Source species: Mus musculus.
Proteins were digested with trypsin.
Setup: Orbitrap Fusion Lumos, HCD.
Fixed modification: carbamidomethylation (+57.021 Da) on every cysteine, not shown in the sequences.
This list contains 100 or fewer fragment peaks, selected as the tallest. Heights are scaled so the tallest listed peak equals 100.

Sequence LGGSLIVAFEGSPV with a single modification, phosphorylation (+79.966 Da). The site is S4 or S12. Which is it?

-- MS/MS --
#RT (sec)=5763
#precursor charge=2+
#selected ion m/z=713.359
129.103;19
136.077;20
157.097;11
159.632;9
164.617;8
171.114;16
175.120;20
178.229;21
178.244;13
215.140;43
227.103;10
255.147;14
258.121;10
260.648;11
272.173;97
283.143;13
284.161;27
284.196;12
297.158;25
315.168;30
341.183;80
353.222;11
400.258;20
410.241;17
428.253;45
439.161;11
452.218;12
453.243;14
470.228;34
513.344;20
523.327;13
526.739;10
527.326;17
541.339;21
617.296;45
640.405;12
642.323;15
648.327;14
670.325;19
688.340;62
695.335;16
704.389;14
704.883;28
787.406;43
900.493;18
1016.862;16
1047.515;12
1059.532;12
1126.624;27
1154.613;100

Modification at S12 explains b4 at 315.168, b5 at 428.253 and b6 at 541.339; modification at S4 does not. The site is S12, that is, LGGSLIVAFEGS[+79.9663]PV.

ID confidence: secure
Marked peaks:
171.114 → b2
215.140 → y2
284.161 → y3-H3PO4
284.196 → internal IVA
297.158 → b4-H2O
315.168 → b4
341.183 → y4-H3PO4
400.258 → a5
410.241 → b5-H2O
428.253 → b5
439.161 → y4
470.228 → y5-H3PO4
513.344 → a6
523.327 → b6-H2O
541.339 → b6
617.296 → y6-H3PO4
640.405 → b7
688.340 → y7-H3PO4
787.406 → y8-H3PO4
900.493 → y9-H3PO4